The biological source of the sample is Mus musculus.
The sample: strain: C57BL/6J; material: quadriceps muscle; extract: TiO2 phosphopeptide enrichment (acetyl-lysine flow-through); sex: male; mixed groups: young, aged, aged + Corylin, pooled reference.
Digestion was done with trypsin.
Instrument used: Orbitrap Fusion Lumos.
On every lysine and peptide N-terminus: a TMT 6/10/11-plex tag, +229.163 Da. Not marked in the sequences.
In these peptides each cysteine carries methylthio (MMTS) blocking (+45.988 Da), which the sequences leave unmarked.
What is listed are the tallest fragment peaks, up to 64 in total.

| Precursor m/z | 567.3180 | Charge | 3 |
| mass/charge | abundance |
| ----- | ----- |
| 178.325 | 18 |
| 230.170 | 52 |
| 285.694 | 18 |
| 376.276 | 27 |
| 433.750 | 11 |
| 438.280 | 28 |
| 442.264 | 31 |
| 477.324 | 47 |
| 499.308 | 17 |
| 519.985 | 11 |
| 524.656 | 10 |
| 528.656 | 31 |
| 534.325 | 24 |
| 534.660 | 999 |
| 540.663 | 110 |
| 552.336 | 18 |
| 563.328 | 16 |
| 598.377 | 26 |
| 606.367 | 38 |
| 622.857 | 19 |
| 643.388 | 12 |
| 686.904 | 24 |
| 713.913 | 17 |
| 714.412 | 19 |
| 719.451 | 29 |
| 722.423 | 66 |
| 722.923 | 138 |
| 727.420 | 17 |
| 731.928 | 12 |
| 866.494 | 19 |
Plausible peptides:
- SLS[+79.9663]VERLETK (prob. 85%)
- S[+79.9663]LSVERLETK (prob. 15%)
These differ only in where the modification sits.
Mods: phosphorylation on S3
Elemental formula: C65[13C]8H129N16[15N]2O25P
Matched intensity: 71%
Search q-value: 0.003
From protein: Tyrosine-protein phosphatase non-receptor type 3 (Ptpn3, A2ALK8)
Protein positions: 357-366
Observed mass: 1698.932 Da
Residues the ladder does not order: S1-S3, V4-E5
Assigned peaks (top candidate): 376.276 y1, 477.324 y2, 606.367 y3, 719.451 y4, 438.280 y5++, 552.336 y7++, 643.388 y9-H3PO4++, 499.308 b3-H3PO4, 598.377 b4-H3PO4, 727.420 b5-H3PO4, 442.264 b6-H3PO4++, 563.328 b8-H3PO4++, 534.660 precursor-H3PO4+++, 230.170 intact tag